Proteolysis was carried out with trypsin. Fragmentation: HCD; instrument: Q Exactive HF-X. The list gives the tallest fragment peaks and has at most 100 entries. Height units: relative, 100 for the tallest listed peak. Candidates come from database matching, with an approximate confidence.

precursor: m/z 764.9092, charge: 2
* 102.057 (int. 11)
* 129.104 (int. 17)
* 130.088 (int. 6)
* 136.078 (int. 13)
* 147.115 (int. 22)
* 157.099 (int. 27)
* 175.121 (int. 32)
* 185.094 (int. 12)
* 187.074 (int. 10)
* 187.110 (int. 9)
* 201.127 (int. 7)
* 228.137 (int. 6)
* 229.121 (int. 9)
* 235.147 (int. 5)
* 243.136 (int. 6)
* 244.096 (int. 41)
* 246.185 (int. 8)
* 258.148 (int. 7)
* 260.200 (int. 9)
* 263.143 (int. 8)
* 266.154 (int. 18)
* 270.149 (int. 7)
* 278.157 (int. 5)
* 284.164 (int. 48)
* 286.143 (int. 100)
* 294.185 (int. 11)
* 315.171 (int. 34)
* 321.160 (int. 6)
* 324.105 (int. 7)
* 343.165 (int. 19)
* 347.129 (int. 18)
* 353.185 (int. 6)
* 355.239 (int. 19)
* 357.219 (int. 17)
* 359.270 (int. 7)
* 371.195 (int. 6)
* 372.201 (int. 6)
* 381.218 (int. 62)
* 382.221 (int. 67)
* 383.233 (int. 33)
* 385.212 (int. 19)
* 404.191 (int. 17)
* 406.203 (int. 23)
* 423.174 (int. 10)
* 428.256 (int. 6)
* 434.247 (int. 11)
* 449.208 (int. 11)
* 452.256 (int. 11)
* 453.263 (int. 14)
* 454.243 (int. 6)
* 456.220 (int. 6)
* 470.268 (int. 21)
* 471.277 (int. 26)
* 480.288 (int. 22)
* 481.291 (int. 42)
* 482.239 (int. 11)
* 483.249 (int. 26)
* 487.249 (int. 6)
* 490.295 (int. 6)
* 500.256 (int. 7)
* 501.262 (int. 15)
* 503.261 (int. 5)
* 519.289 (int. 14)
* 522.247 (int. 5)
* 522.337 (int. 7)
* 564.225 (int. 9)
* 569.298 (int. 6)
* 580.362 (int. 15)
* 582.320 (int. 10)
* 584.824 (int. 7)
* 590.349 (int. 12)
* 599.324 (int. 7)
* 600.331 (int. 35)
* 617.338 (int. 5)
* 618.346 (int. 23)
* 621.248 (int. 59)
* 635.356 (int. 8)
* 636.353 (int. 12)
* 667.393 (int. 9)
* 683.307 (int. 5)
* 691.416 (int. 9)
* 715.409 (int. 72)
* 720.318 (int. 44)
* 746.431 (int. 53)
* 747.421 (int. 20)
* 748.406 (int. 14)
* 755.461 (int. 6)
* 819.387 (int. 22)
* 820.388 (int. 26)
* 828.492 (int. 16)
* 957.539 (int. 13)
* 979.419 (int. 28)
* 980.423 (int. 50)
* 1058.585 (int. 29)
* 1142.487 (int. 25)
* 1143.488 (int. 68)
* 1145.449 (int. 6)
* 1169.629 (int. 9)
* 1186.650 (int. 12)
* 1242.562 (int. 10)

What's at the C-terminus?
Lysine, written K.

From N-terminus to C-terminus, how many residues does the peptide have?
It contains 14 residues.

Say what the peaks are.
147.115  y1
260.200  y2
490.295  y4
715.409  y6
828.492  y7
957.539  y8
1058.585  y9
1186.650  y10
244.096  b3
343.165  b4
129.104  y1-H2O
130.088  y1-NH3
470.268  y8-H2O++
1169.629  y10-NH3
584.824  y10-H2O++
683.307  b7-H2O
315.171  a4
102.057  imm E

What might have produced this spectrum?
{"AGDVQTEIPQTEIK": "almost certain, 99%"}